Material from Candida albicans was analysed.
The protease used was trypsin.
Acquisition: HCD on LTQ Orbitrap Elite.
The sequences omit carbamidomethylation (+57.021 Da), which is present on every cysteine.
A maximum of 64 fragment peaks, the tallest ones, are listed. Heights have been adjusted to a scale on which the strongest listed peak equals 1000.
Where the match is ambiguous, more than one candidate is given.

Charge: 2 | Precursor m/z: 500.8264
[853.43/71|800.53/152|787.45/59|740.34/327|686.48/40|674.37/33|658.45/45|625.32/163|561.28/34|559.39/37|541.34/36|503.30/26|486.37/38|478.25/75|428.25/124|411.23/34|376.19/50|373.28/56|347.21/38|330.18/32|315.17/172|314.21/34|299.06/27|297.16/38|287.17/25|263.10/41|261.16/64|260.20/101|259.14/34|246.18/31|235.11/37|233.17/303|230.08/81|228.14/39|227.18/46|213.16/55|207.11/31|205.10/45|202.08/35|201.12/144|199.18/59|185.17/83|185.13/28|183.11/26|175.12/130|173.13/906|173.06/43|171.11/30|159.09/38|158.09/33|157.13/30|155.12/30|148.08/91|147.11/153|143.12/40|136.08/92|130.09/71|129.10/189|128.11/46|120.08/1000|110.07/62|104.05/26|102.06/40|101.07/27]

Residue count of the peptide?
9 residues in total.

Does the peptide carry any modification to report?
Negative.

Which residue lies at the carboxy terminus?
Residue: lysine (K).

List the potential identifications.
1. SINSLLILK - firm

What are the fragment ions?
129.10 = y1-H2O, 130.09 = y1-NH3, 147.11 = y1, 173.13 = a2, 183.11 = b2-H2O, 201.12 = b2, 260.20 = y2, 287.17 = a3, 297.16 = b3-H2O, 314.21 = int(SLL), 315.17 = b3, 373.28 = y3, 428.25 = int(INSL), 486.37 = y4, 686.48 = y6, 800.53 = y7
Likely also present: FLDFMATR, charge 2, m/z 500.75; its peaks: 175.12 = y1, 261.16 = b2, 347.21 = y3, 376.19 = b3, 478.25 = y4, 625.32 = y5, 740.34 = y6, 853.43 = y7